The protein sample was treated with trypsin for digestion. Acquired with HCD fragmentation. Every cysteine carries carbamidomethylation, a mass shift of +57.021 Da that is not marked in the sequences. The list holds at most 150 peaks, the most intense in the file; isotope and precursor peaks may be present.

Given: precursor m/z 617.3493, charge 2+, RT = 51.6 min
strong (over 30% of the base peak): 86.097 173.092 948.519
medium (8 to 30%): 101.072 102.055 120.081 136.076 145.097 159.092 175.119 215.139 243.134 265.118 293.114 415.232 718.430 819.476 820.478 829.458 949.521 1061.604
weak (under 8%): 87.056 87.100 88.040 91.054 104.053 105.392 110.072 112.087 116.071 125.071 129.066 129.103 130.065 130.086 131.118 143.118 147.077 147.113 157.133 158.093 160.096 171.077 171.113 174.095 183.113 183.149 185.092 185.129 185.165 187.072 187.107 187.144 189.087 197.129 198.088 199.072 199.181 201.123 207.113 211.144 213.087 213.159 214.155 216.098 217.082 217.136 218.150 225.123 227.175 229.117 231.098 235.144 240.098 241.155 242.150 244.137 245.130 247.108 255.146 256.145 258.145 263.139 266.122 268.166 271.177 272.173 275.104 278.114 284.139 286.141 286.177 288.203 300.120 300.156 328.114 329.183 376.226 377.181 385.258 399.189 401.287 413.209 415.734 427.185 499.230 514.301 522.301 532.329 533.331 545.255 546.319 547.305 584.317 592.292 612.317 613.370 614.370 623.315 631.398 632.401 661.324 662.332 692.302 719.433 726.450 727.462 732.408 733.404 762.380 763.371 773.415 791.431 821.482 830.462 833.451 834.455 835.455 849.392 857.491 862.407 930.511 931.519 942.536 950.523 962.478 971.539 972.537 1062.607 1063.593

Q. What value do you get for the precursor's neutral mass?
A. Neutral mass: 1232.684 Da; formula: (m/z − 1.00728) × 2.

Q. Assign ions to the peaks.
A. 175.119 = y1 +R, 288.203 = y2 +L, 401.287 = y3 +L, 532.329 = y4 +M, 631.398 = y5 +V, 718.430 = y6 +S, 819.476 = y7 +T, 948.519 = y8 +E, 1061.604 = y9 +I, 173.092 = b2 +TA, 286.177 = b3 +I, 158.093 = y1-NH3, 271.177 = y2-NH3, 930.511 = y8-H2O, 522.301 = y9-H2O 2+, 268.166 = b3-H2O, 145.097 = a2, 157.133 = AI-CO internal, 171.077 = TS-H2O internal, 185.129 = AI internal, 187.107 = SV internal, 189.087 = TS internal, 199.181 = LL-CO internal, 213.087 = ET-H2O internal, 215.139 = IE-CO internal, 217.136 = ML-CO internal, 225.123 = IE-H2O internal, 227.175 = LL internal, 231.098 = ET internal, 243.134 = IE internal, 245.130 = ML internal, 86.097 = Imm-L/I, 102.055 = Imm-E, 104.053 = Imm-M, 112.087 = Imm-R-NH3, 87.100 = Imm-L/I isotope, 174.095 = b2 isotope, 244.137 = IE internal isotope, 533.331 = y4 isotope, 632.401 = y5 isotope, 719.433 = y6 isotope, 820.478 = y7 isotope, 821.482 = y7 2nd isotope, 931.519 = y8-H2O isotope, 949.521 = y8 isotope, 950.523 = y8 2nd isotope, 1062.607 = y9 isotope

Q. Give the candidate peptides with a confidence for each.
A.
1. TAIETSVMLLR: 99%